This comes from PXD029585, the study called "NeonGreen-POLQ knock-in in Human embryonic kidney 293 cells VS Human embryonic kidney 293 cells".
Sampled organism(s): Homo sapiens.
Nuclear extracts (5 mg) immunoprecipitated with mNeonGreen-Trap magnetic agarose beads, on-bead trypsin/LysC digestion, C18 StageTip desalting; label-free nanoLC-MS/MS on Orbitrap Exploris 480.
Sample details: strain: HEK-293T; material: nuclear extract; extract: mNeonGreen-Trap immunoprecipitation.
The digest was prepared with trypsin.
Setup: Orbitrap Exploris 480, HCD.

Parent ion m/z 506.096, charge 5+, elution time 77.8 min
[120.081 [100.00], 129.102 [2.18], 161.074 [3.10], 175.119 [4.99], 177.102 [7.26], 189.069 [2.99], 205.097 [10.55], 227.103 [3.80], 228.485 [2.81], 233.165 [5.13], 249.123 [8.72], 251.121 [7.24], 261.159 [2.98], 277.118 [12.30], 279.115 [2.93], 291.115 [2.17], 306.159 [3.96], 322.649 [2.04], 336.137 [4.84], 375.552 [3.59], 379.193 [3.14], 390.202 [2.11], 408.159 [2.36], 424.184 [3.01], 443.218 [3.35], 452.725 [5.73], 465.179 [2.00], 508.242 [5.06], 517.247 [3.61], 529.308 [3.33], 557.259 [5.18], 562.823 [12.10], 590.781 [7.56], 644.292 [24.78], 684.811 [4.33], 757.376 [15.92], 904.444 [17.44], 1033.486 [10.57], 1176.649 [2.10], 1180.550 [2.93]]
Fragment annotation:
529.308: y4+
562.823: y9++
375.552: y9+++
261.159: b2+ +FL
390.202: b3+ +E
1176.649: b10+
129.102: y1-H2O+
233.165: a2+
120.081: immonium F
Best match: FLEVIKPFCVILPEIQKPERK (90%)
Modified residues: none | Formula: C120H196N28O29S | Theoretical neutral mass: 2525.4444 Da | Share of listed intensity explained: 40% | Precursor neutral mass: 2525.444 Da | Order taken from the database: F1-L2, V4-V10, P13-K17, P18-K21